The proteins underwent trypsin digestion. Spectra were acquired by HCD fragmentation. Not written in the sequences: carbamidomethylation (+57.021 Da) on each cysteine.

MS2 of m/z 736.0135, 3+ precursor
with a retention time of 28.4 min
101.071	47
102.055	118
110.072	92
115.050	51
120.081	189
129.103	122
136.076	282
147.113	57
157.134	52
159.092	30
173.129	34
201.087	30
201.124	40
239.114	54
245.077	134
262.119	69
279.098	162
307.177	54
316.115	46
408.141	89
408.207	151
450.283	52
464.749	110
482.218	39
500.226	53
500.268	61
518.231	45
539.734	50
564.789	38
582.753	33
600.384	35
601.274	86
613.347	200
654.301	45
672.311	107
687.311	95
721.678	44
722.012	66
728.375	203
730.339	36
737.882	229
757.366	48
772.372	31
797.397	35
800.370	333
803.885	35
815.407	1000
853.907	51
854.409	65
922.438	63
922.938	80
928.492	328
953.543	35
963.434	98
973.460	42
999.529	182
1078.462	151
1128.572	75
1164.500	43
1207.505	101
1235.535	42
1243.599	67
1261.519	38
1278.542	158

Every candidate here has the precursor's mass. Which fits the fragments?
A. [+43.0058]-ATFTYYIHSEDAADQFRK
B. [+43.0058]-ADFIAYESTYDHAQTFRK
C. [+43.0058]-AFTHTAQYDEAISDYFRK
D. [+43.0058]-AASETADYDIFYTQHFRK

[+43.0058]-AFTHTAQYDEAISDYFRK, listed as C.

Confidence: very strong
Peak annotations:
mz,ion
815.407,y6
800.370,b7
928.492,y7
136.076,immonium Y
728.375,y5
613.347,y4
120.081,immonium F
999.529,y8
279.098,int. YD
1278.542,b11
1078.462,b9
408.207,y6++
245.077,int. DE
129.103,y1-H2O
102.055,immonium E
464.749,y7++
672.311,b6
1207.505,b10
963.434,b8
687.311,b12-H2O++
110.072,immonium H
408.141,int. YDE
601.274,b5
922.938,y15++ isotope
1128.572,y9
262.119,b2
1243.599,y10
854.409,y14++ isotope
922.438,y15++
500.268,y8++
147.113,y1
239.114,int. TH
307.177,y4++
500.226,b4
450.283,y3
853.907,y14++
115.050,b1
539.734,b9++
101.071,immonium Q
316.115,int. DEA
654.301,b6-H2O
201.124,int. IS
482.218,b8++
564.789,y9++
1261.519,b11-NH3
730.339,precursor-NH3+++
797.397,y6-H2O
173.129,int. IS-CO
772.372,a7
201.087,int. EA